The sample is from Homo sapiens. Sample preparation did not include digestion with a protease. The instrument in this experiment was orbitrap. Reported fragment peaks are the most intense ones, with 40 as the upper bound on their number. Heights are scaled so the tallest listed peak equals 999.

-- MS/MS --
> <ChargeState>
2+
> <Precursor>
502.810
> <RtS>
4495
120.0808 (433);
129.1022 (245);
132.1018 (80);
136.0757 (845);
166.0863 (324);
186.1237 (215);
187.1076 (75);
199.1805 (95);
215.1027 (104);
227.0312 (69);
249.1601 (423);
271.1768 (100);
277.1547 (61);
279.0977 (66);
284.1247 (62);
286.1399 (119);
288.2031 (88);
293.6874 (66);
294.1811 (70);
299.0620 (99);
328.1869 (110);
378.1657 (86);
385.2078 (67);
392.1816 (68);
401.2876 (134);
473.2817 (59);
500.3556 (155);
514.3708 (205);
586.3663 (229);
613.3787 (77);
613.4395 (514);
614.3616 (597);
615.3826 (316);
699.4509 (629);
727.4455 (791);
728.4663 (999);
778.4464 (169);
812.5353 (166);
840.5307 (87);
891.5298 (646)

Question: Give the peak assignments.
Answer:
y(1) +L	132.1018
y(2) +R	288.2031
y(3) +I	401.2876
y(4) +L	514.3708
y(5) +V	613.4395
y(6) +D	728.4663
y(7) +Y	891.5298
b(2) +IY	277.1547
b(3) +D	392.1816
y(2)-NH3	271.1768
a(2)	249.1601
internal DV-CO	187.1076
internal DV	215.1027
internal YD	279.0977
internal DVL	328.1869
internal YDV	378.1657
imm(Y)	136.0757

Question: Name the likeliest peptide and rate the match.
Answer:
#1 IYDVLIRL (0.99)